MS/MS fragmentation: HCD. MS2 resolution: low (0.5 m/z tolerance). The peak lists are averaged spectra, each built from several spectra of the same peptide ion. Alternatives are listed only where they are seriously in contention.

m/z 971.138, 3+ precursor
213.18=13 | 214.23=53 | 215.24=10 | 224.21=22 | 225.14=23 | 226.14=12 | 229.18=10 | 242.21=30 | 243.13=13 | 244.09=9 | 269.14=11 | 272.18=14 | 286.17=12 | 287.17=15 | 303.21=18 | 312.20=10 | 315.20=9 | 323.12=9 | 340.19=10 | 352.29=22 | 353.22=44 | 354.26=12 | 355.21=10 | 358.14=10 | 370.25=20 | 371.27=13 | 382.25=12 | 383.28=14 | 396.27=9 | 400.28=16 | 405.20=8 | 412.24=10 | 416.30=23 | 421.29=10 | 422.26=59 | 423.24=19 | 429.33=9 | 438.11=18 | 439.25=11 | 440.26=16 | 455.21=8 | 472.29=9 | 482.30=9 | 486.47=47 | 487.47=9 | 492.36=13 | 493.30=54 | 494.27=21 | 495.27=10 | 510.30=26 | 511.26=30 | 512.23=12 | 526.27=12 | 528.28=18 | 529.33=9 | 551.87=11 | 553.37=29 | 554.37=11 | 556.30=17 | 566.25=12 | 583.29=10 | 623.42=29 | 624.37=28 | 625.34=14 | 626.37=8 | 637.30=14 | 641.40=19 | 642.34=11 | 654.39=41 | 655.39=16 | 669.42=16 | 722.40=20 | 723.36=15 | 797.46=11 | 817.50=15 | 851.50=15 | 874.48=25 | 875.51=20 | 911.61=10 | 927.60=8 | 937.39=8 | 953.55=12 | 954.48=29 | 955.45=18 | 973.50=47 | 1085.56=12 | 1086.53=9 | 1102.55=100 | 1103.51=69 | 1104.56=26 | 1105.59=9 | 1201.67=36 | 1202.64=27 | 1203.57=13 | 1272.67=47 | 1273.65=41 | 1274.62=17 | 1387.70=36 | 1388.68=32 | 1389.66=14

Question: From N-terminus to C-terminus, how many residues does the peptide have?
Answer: 26 residues in total.

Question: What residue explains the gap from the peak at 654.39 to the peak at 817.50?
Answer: Observed difference: 163.11. Matching residue: tyrosine (Y). Residue mass: 163.06.

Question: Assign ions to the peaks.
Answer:
303.21: y2
416.30: y3
553.37: y4
654.39: y5
817.50: y6
874.48: y7
486.47: y8^2
225.14: b2
353.22: b3
440.26: b4
511.26: b5
953.55: b9
286.17: y2-NH3
954.48: y8-NH3
422.26: b4-H2O
493.30: b5-H2O
412.24: a4
354.26: b3 isotope
512.23: b5 isotope
554.37: y4 isotope
655.39: y5 isotope
955.45: y8-NH3 isotope

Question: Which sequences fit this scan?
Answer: Q(pyro)LQSALVETAQNNQDAVM(ox)PGYTHLQR
Assignment confidence: high
Other candidates: none in contention

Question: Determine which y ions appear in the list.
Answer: y2, y3, y4, y5, y6, y7 and y8.

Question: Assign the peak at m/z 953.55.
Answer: m/z: 953.55 | Ion: b9 | Description: the first 9 residues (QLQSALVET), charge 1+

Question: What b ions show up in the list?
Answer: b2, b3, b4, b5 and b9.